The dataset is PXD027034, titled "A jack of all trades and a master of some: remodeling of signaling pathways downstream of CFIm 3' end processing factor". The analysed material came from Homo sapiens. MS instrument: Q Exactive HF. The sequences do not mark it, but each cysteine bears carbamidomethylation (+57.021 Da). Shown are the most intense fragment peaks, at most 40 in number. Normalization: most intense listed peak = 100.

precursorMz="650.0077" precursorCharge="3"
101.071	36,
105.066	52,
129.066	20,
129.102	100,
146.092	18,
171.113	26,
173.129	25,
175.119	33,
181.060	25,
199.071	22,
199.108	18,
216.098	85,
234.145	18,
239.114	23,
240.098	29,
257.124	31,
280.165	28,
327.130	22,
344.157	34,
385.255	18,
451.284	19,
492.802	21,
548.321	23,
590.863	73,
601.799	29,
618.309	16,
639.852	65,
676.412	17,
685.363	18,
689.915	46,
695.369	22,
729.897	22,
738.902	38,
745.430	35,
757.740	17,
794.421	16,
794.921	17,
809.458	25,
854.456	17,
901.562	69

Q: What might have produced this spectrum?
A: SQQQPTPVT(+79.97)PKKYPLR
Chance of being right: 0.99

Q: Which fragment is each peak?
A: 101.07 Q immonium | 171.11 int. PT-CO | 175.12 y1 | 199.07 b2-NH3 | 199.11 int. PT | 216.10 b2 | 257.12 int. QQ | 327.13 b3-NH3 | 344.16 b3 | 385.26 y3 | 451.28 y7++ | 492.80 y8-H3PO4++ | 548.32 y4 | 590.86 y10-H3PO4++ | 639.85 y10++ | 676.41 y5 | 689.92 y12-H3PO4++ | 729.90 y12-H2O++ | 738.90 y12++ | 794.42 y13-NH3++ | 794.92 y13-NH3++ 13C | 901.56 y7